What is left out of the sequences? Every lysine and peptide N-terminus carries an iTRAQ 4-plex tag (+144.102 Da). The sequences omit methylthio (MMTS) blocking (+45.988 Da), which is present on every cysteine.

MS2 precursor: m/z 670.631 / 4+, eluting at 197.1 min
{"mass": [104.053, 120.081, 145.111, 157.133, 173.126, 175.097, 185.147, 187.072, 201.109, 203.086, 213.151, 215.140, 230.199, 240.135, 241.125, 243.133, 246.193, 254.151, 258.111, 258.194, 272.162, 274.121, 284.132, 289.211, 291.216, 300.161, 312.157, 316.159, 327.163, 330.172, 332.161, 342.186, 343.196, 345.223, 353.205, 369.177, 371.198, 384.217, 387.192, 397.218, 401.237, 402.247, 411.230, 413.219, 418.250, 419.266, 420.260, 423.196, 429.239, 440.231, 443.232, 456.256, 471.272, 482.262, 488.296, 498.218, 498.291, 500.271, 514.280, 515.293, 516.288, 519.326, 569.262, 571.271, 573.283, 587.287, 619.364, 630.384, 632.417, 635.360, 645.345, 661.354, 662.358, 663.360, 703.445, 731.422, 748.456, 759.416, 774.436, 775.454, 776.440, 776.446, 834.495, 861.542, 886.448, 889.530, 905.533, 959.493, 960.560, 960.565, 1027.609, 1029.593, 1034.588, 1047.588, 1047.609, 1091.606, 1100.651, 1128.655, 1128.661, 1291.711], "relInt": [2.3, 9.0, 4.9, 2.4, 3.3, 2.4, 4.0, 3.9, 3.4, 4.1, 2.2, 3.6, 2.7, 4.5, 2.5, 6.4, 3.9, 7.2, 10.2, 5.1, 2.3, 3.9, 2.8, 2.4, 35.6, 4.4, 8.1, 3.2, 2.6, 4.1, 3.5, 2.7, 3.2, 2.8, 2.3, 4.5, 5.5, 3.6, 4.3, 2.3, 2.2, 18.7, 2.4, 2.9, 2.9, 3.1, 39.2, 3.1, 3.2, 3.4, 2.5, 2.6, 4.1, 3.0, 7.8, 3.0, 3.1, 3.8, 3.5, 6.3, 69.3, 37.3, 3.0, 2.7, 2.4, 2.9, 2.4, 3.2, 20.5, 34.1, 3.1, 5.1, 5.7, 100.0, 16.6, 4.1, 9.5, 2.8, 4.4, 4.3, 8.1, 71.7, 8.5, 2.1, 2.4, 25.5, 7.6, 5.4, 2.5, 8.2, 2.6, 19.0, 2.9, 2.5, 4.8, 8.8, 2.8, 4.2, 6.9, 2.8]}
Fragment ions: y1 = 291.216, y2 = 420.260, y3 = 519.326, y4 = 632.417, y5 = 703.445, y6 = 834.495, y7 = 905.533, y8 = 1034.588, y9 = 1091.606, y11 = 1291.711, b1 = 258.194, b2 = 345.223, b3 = 402.247, b4 = 516.288, b5 = 663.360, b6 = 776.440, b7 = 889.530, b8 = 960.565, b9 = 1047.588, b5-H2O = 645.345, b6-NH3 = 759.416, b9-H2O = 1029.593, b10-H2O = 1128.655, a1 = 230.199, a4 = 488.296, internal-GE = 187.072, internal-AM = 203.086, internal-IE-CO = 215.140, internal-IE = 243.133, internal-IAS-H2O = 254.151, internal-GEA = 258.111, internal-IAS = 272.162, internal-AMA = 274.121, internal-ESLG = 387.192, immonium M = 104.053, immonium F = 120.081, cleaved tag = 145.111
Interpretation: LSGNFLIASVIESLGEAMALVEK [confident]
Chemical formula: C115[13C]6H203N27[15N]2O36S; Monoisotopic mass: 2678.4808 Da; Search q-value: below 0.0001; Precursor neutral mass: 2678.495 Da

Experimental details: Material from Acidithiobacillus ferrooxidans ATCC 53993 was analysed. Recorded for this sample: strain: ATCC 53993; material: cells; itraq mix: control (114), adapted to 100 mM CdSO4 (115), 60 min shock in 75 mM CdSO4 (116). The sample was digested using trypsin. Instrument used: TripleTOF 5600.